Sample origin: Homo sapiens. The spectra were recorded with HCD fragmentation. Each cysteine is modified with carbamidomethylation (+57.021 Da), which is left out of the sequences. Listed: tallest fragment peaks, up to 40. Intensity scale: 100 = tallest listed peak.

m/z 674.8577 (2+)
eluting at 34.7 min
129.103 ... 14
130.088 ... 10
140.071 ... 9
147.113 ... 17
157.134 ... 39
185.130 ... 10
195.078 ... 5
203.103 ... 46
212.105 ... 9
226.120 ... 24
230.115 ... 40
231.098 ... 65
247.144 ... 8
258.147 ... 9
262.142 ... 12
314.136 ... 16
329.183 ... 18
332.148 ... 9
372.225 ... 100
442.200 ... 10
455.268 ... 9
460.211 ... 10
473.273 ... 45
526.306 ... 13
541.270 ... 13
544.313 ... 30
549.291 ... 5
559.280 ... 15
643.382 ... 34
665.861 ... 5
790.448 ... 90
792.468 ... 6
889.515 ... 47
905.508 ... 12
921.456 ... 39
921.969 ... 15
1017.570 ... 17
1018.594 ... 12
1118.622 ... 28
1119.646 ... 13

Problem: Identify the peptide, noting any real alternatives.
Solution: TETQVFVATPQK (0.99)

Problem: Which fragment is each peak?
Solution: 147.113: y1, 372.225: y3, 473.273: y4, 544.313: y5, 643.382: y6, 790.448: y7, 889.515: y8, 1017.570: y9, 1118.622: y10, 231.098: b2, 332.148: b3, 460.211: b4, 559.280: b5, 129.103: y1-H2O, 130.088: y1-NH3, 258.147: y2-NH3, 455.268: y4-H2O, 526.306: y5-H2O, 314.136: b3-H2O, 442.200: b4-H2O, 541.270: b5-H2O, 203.103: a2, 665.861: precursor-H2O 2+, 212.105: int. TQ-H2O, 226.120: int. PQ, 230.115: int. TQ, 247.144: int. VF, 329.183: int. TQV